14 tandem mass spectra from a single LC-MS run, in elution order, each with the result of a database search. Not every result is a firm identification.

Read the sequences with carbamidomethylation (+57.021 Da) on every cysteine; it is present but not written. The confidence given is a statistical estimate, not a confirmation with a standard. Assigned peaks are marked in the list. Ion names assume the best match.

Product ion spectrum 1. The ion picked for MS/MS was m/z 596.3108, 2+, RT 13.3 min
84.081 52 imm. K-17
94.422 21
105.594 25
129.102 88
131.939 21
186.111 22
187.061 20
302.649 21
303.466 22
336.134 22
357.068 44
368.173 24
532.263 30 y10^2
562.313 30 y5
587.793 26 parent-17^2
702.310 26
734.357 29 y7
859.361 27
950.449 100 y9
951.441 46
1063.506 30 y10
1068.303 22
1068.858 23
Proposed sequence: KISEGDKMAGR
Assignment confidence: 90%
Close rivals: none
Theoretical neutral mass: 1190.6078 Da
Precursor error: -0.6 ppm
Measured neutral mass: 1190.607 Da

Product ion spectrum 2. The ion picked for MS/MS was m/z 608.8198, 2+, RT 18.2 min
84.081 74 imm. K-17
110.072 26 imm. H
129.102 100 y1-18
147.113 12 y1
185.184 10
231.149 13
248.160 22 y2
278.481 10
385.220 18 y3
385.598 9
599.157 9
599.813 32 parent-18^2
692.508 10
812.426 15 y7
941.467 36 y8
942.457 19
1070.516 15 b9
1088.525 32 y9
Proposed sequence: KFEEQGIHTK
Assignment confidence: 99%
Close rivals: none
Theoretical neutral mass: 1215.6248 Da
Precursor error: +0.2 ppm
Measured neutral mass: 1215.625 Da

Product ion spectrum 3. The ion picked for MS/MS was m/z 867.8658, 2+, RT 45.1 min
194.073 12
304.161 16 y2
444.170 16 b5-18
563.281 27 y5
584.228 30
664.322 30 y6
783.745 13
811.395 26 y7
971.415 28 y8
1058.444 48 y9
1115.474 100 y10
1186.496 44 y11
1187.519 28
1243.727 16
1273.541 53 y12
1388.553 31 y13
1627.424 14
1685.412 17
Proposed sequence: TGSTDSAGSCFTSTAER
Assignment confidence: 99%
Close rivals: none
Theoretical neutral mass: 1733.7163 Da
Precursor error: +0.5 ppm
Measured neutral mass: 1733.717 Da

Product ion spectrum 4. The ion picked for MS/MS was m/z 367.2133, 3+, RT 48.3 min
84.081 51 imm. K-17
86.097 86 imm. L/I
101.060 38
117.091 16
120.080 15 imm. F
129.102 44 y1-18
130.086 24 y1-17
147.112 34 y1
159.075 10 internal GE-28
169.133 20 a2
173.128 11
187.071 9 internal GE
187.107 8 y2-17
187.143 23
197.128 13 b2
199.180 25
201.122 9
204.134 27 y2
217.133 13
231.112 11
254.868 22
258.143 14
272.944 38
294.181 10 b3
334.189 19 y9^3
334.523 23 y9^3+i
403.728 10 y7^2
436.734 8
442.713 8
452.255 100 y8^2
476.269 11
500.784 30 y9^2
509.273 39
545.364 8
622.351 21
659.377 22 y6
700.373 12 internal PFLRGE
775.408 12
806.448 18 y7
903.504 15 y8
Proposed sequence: VPPFLRGEGK
Assignment confidence: 99%
Close rivals: none
Theoretical neutral mass: 1098.6186 Da
Precursor error: -0.5 ppm
Measured neutral mass: 1098.618 Da

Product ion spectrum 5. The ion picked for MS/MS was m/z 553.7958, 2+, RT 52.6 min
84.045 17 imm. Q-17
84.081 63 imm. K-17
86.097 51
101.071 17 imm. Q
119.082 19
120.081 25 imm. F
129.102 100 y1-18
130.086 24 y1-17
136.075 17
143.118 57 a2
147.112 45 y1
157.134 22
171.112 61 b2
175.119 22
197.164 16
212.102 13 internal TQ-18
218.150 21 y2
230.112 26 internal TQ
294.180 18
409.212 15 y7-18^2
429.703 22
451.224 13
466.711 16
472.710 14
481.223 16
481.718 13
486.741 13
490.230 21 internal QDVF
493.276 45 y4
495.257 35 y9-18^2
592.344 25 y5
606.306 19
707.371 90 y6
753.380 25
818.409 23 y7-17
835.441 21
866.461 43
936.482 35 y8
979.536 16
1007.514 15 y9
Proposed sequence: VATQDVFQAK
Assignment confidence: 99%
Close rivals: none
Theoretical neutral mass: 1105.5768 Da
Precursor error: +0.2 ppm
Measured neutral mass: 1105.577 Da

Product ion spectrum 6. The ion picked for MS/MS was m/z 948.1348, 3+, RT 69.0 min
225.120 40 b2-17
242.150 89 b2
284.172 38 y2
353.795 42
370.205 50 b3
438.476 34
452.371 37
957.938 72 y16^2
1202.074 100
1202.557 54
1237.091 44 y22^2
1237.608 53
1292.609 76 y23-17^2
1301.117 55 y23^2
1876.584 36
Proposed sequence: IQQAGAFVICLQSQNTNDQKANEHK
Assignment confidence: 60%
Close rivals: none
Measured neutral mass: 2841.383 Da

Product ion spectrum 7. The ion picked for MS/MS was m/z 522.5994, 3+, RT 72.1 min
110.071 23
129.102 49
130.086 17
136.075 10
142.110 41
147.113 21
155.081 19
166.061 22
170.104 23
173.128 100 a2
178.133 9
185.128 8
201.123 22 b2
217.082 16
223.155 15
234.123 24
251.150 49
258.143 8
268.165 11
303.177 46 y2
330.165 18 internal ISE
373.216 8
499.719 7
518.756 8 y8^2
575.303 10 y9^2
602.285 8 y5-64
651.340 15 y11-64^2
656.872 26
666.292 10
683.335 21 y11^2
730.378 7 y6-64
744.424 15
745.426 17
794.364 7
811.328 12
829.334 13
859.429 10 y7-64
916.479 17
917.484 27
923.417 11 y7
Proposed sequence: SISELLEKTM[Oxidation]DQR
Assignment confidence: 99%
Close rivals: none
Theoretical neutral mass: 1564.7767 Da
Precursor error: -0.2 ppm
Measured neutral mass: 1564.776 Da

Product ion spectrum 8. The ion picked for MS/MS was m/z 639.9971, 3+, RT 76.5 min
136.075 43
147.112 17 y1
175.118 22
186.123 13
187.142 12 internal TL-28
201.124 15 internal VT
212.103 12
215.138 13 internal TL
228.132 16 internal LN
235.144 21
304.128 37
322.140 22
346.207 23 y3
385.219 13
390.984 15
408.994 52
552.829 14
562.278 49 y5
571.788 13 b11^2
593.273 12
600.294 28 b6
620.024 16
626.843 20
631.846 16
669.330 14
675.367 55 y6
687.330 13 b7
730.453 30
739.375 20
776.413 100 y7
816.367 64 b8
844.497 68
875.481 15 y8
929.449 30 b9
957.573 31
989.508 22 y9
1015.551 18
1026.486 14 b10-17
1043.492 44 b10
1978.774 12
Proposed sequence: KVDDAASELNVTLTDAQK
Assignment confidence: 99%
Close rivals: none
Theoretical neutral mass: 1916.9691 Da
Precursor error: +0.2 ppm
Measured neutral mass: 1916.969 Da

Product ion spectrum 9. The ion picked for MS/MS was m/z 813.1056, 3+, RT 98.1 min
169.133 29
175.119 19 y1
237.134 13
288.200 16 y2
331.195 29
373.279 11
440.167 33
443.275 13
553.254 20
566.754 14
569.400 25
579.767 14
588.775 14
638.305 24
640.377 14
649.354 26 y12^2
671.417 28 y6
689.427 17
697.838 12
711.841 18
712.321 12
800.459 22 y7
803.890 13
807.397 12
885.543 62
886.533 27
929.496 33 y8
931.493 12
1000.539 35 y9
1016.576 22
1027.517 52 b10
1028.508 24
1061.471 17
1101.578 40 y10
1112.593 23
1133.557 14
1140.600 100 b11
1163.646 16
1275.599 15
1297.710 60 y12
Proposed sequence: IADSIREGNALPVTAEEGINVIR
Assignment confidence: 90%
Close rivals: none
Theoretical neutral mass: 2436.2973 Da
Precursor error: -0.9 ppm
Measured neutral mass: 2436.295 Da
Probable co-eluting peptide: VHTPHGSFDTPVFMPVGTLATVK [z=3] - 237.134: b2, 885.543: y9, 1016.576: y10, 1163.646: y11, 1275.599: b12

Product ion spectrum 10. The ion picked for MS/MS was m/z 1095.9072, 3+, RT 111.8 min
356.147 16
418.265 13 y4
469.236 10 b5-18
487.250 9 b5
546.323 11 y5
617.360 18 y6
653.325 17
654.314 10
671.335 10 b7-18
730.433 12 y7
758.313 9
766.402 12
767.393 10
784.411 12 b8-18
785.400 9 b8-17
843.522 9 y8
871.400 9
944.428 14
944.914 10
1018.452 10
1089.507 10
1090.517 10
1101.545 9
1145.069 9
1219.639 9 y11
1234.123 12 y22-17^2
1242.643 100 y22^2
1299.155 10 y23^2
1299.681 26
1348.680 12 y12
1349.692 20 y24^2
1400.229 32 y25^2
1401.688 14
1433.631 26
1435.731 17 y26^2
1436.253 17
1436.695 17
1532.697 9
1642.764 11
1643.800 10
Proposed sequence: LSNTATTIPVSHISSNWKENMMLLAQLTGK
Assignment confidence: 90%
Close rivals: none
Theoretical neutral mass: 3284.6897 Da
Precursor error: +3.1 ppm
Measured neutral mass: 3284.700 Da

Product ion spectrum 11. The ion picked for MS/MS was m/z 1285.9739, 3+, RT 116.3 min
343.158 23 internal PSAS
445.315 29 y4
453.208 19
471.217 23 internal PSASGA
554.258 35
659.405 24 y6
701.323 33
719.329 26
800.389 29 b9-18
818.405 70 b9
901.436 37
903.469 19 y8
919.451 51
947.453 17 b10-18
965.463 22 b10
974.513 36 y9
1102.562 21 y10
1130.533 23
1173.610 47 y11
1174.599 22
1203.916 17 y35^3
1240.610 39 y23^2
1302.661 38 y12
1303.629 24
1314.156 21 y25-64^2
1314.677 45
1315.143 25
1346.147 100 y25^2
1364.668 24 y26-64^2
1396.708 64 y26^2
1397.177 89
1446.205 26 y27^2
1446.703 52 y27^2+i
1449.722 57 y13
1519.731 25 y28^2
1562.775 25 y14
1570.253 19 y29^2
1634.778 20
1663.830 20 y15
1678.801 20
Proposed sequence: FVPSASGATFVTPNPATGETLM[Oxidation]TLFEAQAEDVDKAVK
Assignment confidence: 90%
Close rivals: none
Theoretical neutral mass: 3854.8924 Da
Precursor error: +1.9 ppm
Measured neutral mass: 3854.900 Da

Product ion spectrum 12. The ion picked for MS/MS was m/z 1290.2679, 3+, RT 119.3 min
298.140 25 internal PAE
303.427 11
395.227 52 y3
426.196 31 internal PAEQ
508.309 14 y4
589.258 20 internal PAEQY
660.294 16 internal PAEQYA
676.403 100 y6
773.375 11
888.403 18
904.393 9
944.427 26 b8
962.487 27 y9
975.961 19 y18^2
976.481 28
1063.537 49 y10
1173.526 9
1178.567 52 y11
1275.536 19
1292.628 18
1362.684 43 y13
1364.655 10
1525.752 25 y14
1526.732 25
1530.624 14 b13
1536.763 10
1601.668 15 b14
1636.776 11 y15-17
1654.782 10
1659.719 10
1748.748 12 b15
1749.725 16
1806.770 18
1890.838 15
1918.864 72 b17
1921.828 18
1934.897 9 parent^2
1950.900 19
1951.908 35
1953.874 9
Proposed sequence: MQGYDVLHPMGWDAFGLPAEQYALDTGNDPAIFTK
Assignment confidence: 90%
Close rivals: none
Theoretical neutral mass: 3867.7913 Da
Precursor error: -2.4 ppm
Measured neutral mass: 3867.782 Da

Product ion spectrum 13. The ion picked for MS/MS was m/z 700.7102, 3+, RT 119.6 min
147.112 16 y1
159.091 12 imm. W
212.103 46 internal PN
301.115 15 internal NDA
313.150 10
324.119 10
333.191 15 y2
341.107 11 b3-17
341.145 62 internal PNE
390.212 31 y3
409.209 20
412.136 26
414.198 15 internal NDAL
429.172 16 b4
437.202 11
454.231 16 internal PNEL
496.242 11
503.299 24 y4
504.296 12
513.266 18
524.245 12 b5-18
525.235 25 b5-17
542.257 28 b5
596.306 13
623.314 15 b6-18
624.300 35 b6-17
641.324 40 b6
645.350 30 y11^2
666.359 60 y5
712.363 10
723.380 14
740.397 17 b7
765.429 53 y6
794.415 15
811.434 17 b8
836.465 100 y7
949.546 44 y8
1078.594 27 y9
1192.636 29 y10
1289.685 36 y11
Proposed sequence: QNDALVVAPNELAVYLGWK
Assignment confidence: 99%
Close rivals: none
Theoretical neutral mass: 2099.1051 Da
Precursor error: +1.7 ppm
Measured neutral mass: 2099.109 Da

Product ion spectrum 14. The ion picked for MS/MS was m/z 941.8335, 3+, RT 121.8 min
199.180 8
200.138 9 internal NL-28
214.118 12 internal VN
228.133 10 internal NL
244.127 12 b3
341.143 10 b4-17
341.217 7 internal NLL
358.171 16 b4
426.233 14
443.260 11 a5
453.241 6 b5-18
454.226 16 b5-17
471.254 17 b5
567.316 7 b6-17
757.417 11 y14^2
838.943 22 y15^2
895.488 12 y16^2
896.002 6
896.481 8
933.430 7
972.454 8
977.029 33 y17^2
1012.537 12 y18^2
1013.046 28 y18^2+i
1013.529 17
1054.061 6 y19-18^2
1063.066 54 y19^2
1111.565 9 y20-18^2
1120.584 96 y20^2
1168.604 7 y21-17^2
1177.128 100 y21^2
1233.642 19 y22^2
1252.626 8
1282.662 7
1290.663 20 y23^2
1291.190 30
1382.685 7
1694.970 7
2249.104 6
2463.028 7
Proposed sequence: SGVNLLDTAYIYGVGRSEELIGEVLR
Assignment confidence: 90%
Close rivals: none
Theoretical neutral mass: 2822.4814 Da
Precursor error: -1.0 ppm
Measured neutral mass: 2822.479 Da

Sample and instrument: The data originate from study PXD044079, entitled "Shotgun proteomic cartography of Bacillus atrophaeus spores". Sample from Bacillus atrophaeus ATCC 9372. Experimental condition: strain: ATCC 9372; material: spores; extract: SDS-PAGE single band, trypsin digest. The digesting enzyme was trypsin. The measurements were made on Q Exactive HF.